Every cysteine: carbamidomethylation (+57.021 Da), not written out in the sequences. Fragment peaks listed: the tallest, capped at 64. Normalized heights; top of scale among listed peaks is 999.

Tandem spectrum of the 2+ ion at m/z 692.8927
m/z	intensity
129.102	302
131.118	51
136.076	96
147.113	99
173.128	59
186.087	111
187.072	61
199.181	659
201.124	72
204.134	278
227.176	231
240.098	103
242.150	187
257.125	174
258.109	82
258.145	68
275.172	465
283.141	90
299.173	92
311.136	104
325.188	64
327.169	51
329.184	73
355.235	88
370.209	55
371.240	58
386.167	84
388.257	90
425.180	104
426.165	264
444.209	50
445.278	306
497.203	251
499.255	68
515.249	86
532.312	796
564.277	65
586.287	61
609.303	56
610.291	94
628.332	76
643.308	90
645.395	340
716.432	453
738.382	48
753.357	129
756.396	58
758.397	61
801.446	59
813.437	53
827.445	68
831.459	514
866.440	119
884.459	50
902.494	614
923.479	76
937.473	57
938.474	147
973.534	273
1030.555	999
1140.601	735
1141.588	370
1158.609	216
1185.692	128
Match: LLQGAADAISGIAGK - very high, 99%
Modifications: none; Precursor error: -1.0 ppm; Explained intensity: 75%; Backbone bonds with an ion: 13 of 14; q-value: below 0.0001; Source protein: Uncharacterized protein (g.24500, A0A1B6FV14); Residues whose order the peaks leave open: none
Identified fragments: 1030.56 [y12], 532.31 [y6], 1140.60 [y13-H2O], 199.18 [a2], 902.49 [y10], 831.46 [y9], 275.17 [y3], 716.43 [y8], 1141.59 [y13-NH3], 645.40 [y7], 445.28 [y5], 129.10 [y1-H2O], 204.13 [y2], 973.53 [y11], 227.18 [b2], 1158.61 [y13], 242.15 [int LQ], 257.13 [int QGA], 186.09 [int QG], 147.11 [y1], 299.17 [int LQG], 388.26 [y4], 355.24 [b3], 258.11 [int AAD], 923.48 [b10-NH3], 329.18 [int AISG], 201.12 [int IS], 258.15 [y3-NH3], 187.07 [int AD], 173.13 [int IS-CO], 370.21 [int LQGA]

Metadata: Sample conditions: organism: Cuerna striata; material: spermatostyles (pooled from several males); extract: SDS-PAGE gel slice, in-gel tryptic digest; fraction: gel slice 4. Proteins were cut into peptides with trypsin. Instrument used: Orbitrap Fusion Lumos.